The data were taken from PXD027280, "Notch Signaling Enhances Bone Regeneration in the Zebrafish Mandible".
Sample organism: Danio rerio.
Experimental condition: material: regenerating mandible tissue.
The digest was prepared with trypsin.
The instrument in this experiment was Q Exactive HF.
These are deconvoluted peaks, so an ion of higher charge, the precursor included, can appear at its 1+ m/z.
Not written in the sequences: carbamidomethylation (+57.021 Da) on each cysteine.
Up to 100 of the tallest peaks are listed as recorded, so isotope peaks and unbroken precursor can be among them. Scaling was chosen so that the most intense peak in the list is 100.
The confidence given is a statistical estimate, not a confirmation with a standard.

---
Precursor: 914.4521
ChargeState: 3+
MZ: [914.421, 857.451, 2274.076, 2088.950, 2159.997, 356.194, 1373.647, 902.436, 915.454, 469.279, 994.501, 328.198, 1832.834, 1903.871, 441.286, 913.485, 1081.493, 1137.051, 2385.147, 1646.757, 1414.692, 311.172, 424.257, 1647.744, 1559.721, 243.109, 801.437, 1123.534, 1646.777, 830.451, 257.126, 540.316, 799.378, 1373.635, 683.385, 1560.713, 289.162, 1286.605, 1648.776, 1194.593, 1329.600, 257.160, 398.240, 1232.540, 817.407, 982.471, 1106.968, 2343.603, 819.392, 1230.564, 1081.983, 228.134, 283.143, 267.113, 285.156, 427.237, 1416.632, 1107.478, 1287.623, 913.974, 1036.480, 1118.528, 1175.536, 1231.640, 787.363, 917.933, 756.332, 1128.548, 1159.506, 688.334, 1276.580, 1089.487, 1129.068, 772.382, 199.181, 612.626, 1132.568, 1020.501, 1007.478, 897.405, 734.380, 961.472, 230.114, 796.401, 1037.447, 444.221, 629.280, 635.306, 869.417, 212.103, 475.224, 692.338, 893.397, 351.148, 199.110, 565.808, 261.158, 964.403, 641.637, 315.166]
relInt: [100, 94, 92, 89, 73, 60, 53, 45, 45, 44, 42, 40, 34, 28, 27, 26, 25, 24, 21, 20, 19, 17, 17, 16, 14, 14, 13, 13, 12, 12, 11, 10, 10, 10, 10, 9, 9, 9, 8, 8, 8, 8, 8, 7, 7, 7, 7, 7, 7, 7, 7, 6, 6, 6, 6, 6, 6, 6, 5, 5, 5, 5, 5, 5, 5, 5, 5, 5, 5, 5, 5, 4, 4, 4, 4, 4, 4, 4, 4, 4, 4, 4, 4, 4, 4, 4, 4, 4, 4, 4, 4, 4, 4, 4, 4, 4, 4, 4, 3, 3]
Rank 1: AGGGLIIAGQAWSWSYEHPQENTIR, probability 99%
PTMs: none
Elemental formula: C123H181N35O37
Explained intensity: 48%
Bonds covered: 14 of 24
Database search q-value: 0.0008
Precursor neutral mass: 2740.334 Da
Order not fixed by the main ion series: A1-G4, G9-Q10, P19-R25
Peaks accounted for:
| m/z | ion |
|---|---|
| 228.134 | internal GGL |
| 243.109 | b4 |
| 257.126 | internal AGQ |
| 285.156 | internal GGGL |
| 328.198 | a5 |
| 356.194 | b5 |
| 441.286 | a6 |
| 469.279 | b6 |
| 635.306 | y10-NH3^2 |
| 857.451 | y7 |
| 982.471 | b19-H2O^2 |
| 994.501 | y8 |
| 1007.478 | y16-H2O^2 |
| 1036.480 | y17-NH3^2 |
| 1123.534 | y9 |
| 1137.051 | y19^2 |
| 1286.605 | y10 |
| 1373.647 | y11 |
| 1559.721 | y12 |
| 1560.713 | y12+i |
| 1646.757 | y13 |
| 1832.834 | y14 |
| 1903.871 | y15 |
| 2088.950 | y17 |
| 2159.997 | y18 |